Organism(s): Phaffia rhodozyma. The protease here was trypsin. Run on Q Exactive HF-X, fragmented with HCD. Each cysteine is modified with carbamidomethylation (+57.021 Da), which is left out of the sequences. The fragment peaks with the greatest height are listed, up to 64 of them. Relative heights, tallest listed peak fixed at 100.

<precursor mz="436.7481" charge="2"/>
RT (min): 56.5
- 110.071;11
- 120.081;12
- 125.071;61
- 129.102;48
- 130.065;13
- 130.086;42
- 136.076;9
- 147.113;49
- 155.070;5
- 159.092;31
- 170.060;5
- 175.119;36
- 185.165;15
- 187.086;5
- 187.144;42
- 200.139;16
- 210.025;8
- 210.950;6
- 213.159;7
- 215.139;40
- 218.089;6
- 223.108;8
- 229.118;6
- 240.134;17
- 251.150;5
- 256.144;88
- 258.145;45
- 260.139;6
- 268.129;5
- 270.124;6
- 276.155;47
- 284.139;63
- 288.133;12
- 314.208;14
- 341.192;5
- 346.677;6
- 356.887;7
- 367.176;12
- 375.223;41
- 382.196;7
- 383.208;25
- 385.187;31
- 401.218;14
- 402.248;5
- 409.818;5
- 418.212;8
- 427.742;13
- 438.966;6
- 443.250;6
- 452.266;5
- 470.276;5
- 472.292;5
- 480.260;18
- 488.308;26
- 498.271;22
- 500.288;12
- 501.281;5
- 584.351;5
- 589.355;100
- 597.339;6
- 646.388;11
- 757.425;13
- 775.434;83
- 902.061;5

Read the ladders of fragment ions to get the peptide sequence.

Precursor m/z = 436.7481, charge = 2+, neutral mass = 871.482 Da.

In the y series, reading runs from the C-terminus and begins at water plus a proton (19.018):
y1 147.113: +128.095 = K
y2 276.155: +129.042 = E
y3 375.223: +99.068 = V
y4 488.308: +113.085 = L/I
y5 589.355: +101.047 = T
y6 775.434: +186.079 = W
From the last y ion up to MH+: 97.05 = P

The b-ion series, read from the N-terminus, with a start of 1.007 (one proton):
b2 284.139: +283.132 = a mass that would fit P + W
b3 385.187: +101.048 = T
b4 498.271: +113.084 = L/I
b5 597.339: +99.068 = V
From the final b ion to the whole peptide (MH+ minus water): 257.14 = a mass that would fit E + K, or R + T

The peptide that matches is PWTLVEK, with a calculated mass of 871.480 Da. The masses do not tell L from I, so that choice is not read from the ladders.

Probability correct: 99%
Assigned peaks:
y1: 147.113
y2: 276.155
y3: 375.223
y4: 488.308
y5: 589.355
y6: 775.434
b2: 284.139
b3: 385.187
b4: 498.271
b5: 597.339
y1-H2O: 129.102
y1-NH3: 130.086
y2-H2O: 258.145
y6-H2O: 757.425
b3-H2O: 367.176
b4-H2O: 480.260
a2: 256.144
a4: 470.276
parent-H2O++: 427.742
internal LV-CO: 185.165
internal TL-CO: 187.144
internal LV: 213.159
internal TL: 215.139
internal VE: 229.118
internal WT-CO: 260.139
internal WT-H2O: 270.124
internal WT: 288.133
internal TLV: 314.208
internal WTL-H2O: 383.208
internal WTL: 401.218
internal TLVE: 443.250
internal WTLV: 500.288
immonium W: 159.092